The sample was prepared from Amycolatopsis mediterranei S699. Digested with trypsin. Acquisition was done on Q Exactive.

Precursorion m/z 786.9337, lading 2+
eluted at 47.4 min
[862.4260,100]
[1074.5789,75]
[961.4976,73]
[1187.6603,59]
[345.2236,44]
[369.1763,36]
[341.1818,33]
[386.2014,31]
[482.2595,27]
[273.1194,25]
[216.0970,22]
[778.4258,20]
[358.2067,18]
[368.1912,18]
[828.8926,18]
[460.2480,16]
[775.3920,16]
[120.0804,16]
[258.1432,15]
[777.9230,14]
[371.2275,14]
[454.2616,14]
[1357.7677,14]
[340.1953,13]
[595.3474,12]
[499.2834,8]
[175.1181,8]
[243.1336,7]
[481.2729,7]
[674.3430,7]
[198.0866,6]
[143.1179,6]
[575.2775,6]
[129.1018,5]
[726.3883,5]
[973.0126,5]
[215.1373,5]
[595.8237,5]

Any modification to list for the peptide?
No, none to report.

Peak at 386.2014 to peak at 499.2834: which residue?
Observed 113.0820, residue mass 113.0841, matched to leucine or isoleucine (L/I).

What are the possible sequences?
{"QSGIILVSTVDDGLR": 0.99}

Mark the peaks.
y(1) (175.1181); b(2)-18 (198.0866); b(2) (216.0970); int SGI (258.1432); b(3) (273.1194); y(3) (345.2236); a(4) (358.2067); b(4)-18 (368.1912); b(4)-17 (369.1763); int SGII (371.2275); b(4) (386.2014); y(4) (460.2480); b(5)-18 (481.2729); b(5)-17 (482.2595); b(5) (499.2834); y(5) (575.2775); b(6)-17 (595.3474); y(6) (674.3430); y(7) (775.3920); precursor-18^2 (777.9230); precursor-17^2 (778.4258); y(8) (862.4260); y(9) (961.4976); y(10) (1074.5789); y(11) (1187.6603); y(13) (1357.7677)

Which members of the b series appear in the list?
b2, b3, b4 and b5.

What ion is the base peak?
That's y(8) at m/z 862.4260, in other words the last 8 residues (STVDDGLR), charge 1+.